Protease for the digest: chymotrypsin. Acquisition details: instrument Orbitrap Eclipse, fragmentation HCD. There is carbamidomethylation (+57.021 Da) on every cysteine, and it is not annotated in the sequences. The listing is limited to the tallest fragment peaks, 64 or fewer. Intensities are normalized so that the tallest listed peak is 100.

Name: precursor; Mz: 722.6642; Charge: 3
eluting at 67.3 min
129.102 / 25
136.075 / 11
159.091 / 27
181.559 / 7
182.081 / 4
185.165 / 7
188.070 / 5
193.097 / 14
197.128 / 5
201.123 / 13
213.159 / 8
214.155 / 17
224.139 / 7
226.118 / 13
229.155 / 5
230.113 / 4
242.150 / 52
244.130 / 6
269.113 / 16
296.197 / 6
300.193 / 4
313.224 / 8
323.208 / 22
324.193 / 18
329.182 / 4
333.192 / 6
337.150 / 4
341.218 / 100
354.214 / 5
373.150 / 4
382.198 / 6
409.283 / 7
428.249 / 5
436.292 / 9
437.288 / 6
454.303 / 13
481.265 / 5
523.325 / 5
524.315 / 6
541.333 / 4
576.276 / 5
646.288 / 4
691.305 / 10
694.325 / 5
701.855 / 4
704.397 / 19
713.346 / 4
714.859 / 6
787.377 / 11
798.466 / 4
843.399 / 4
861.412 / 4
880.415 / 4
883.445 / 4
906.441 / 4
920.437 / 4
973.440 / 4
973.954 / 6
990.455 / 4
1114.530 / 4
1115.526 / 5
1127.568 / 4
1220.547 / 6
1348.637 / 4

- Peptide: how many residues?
  Its length is 18 residues.

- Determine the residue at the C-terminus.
  W = tryptophan.

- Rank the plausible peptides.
  1) GYWGEPQKTEEAVDQDKW 0.99

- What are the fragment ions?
  136.075 → immonium Y
159.091 → immonium W
193.097 → a2
333.192 → y2
337.150 → y5-H2O^2
576.276 → y4
691.305 → y5
787.377 → y13^2
843.399 → y7-H2O
861.412 → y7
880.415 → y15^2
973.440 → y16^2
990.455 → y8
1220.547 → y10
1348.637 → y11

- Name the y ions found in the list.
  y2, y4, y5, y7, y8, y10, y11, y13, y15 and y16.

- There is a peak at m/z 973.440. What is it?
  The peak at m/z 973.440 is assigned to y16^2, which represents the last 16 residues (WGEPQKTEEAVDQDKW), charge 2+.

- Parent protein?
  Medium-chain acyl-CoA ligase ACSF2, mitochondrial (ACSF2, Q96CM8), residues 471 to 488.